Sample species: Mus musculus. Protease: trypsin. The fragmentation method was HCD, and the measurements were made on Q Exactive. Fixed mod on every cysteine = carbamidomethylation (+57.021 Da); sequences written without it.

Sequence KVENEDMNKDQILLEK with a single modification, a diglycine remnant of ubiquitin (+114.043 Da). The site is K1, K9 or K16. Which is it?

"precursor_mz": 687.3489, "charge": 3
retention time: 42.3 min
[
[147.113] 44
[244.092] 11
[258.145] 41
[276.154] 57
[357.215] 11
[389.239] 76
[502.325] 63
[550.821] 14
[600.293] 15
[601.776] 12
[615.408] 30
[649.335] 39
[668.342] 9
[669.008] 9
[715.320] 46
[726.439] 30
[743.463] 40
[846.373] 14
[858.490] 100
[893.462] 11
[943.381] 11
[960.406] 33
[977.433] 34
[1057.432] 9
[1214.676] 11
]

Putting the modification on K9 matches y3 at 389.239, y4 at 502.325 and y7 at 858.490; putting it on K16 does not. Placement on K9 fits b5 at 600.293, b6 at 715.320 and b7 at 846.373; placement on K1 does not. The residue carrying it is K9: KVENEDMNK[+114.0429]DQILLEK.

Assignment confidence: firm
Assignments:
- 858.490: y7
- 389.239: y3
- 502.325: y4
- 276.154: y2
- 715.320: b6
- 147.113: y1
- 258.145: y2-H2O
- 743.463: y6
- 960.406: b8
- 726.439: y6-NH3
- 615.408: y5
- 600.293: b5
- 550.821: y8++
- 846.373: b7
- 601.776: b9++
- 244.092: int EN
- 943.381: b8-NH3
- 357.215: b3
- 1214.676: y9